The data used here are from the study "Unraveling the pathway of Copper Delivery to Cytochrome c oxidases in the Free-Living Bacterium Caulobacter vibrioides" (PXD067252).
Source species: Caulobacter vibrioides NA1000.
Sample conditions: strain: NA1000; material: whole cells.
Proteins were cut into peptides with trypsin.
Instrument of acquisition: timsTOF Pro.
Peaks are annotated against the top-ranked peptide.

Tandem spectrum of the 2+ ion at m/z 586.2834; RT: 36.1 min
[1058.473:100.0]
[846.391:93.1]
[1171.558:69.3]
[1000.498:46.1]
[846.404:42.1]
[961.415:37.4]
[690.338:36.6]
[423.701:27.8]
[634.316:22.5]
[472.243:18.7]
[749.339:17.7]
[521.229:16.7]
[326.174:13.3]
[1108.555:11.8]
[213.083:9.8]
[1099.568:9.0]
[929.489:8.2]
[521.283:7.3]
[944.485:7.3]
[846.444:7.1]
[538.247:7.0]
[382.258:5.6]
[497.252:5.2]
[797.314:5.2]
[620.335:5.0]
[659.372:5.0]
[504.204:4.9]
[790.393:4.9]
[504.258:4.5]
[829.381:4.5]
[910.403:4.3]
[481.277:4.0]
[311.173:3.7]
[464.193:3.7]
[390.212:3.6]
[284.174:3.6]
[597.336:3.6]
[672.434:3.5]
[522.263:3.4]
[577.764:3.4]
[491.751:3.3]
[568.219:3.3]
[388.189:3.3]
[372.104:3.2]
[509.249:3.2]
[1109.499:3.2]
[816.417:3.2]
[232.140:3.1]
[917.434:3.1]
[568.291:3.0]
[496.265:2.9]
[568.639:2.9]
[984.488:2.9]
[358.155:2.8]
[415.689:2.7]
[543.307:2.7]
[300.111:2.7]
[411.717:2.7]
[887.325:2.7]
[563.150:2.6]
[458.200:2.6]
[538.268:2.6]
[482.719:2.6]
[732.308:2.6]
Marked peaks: 521.229 is y3 +C[Carbamidomethyl]WR, 634.316 is y4 +I, 749.339 is y5 +D, 846.391 is y6 +P, 423.701 is y6++, 961.415 is y7 +D, 1058.473 is y8 +P, 326.174 is b3 +LPD, 538.247 is b5 +PD, 504.204 is y3-NH3, 732.308 is y5-NH3, 829.381 is y6-NH3, 577.764 is parent-NH3++, 1171.558 is parent
Peptide call: LPDPDIC[Carbamidomethyl]WR
ID confidence: 99%
PTMs: carbamidomethylation on C7 | Precursor mass error: +2.6 ppm | Matched intensity: 55% | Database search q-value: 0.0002 | From protein: Uncharacterized protein (CCNA_01801, A0A0H3CAC3) | Residues: 2-10 | Precursor neutral mass: 1170.552 Da | Order taken from the database: C7-R9